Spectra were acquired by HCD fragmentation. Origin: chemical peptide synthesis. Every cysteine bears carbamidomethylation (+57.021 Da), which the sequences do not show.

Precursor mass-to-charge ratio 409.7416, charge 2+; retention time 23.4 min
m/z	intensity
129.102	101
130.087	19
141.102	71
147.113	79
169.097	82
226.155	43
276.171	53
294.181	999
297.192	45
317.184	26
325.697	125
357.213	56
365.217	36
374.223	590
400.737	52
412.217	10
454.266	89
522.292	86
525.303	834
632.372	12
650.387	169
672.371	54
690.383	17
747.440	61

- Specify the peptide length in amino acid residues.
  The peptide is 7 residues long.

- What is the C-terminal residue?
  Lysine, written K.

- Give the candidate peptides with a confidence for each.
  APKIDFK
Reliability: almost certain
Competing matches: none in contention

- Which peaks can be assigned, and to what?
  y1-H2O 129.102
y1-NH3 130.087
a2 141.102
y1 147.113
b2 169.097
internal-PK 226.155
y2-H2O 276.171
y2 294.181
b3 297.192
y5-NH3 2+ 317.184
y5 2+ 325.697
internal-KID 357.213
y6-H2O 2+ 365.217
y6 2+ 374.223
precursor-H2O 2+ 400.737
internal-PKID 454.266
y4 522.292
b5 525.303
y5-H2O 632.372
y5 650.387
b6 672.371
y6 747.440

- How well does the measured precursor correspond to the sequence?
  The deviation from the calculated m/z of 409.7422 is -1.4 ppm.